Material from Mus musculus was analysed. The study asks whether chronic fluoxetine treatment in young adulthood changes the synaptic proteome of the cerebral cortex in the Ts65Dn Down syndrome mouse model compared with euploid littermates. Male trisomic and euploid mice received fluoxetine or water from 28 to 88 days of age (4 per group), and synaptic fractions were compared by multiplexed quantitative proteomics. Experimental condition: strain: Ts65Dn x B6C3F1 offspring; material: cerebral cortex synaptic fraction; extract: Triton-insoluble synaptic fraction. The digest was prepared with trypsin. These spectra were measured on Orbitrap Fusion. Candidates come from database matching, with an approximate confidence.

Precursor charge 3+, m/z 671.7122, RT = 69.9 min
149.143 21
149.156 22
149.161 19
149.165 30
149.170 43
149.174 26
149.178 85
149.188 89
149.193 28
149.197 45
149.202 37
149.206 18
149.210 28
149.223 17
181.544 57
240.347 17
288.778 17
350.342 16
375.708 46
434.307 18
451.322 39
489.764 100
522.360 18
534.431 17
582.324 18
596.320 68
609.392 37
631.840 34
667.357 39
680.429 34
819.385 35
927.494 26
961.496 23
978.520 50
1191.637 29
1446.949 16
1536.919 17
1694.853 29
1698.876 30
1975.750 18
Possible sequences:
1) [+304.2071]-SRSDIDVNAAASAK[+304.2071] (confidence 99%)
Formula: C72[13C]14H147N21[15N]4O29 | Precursor mass error: +0.0 ppm | Backbone bonds with an ion: 8 of 13 | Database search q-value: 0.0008 | Measured neutral mass: 2012.115 Da | Stretches of unproven order: S1-D4, I5-D6, V7-N8
Marked peaks:
489.76  b6^2+
596.32  b8^2+
978.52  b6
375.71  b4^2+
667.36  b10^2+
451.32  y1
609.39  y3
631.84  b9^2+
680.43  y4
1191.64  b8
961.50  b6-NH3
522.36  y2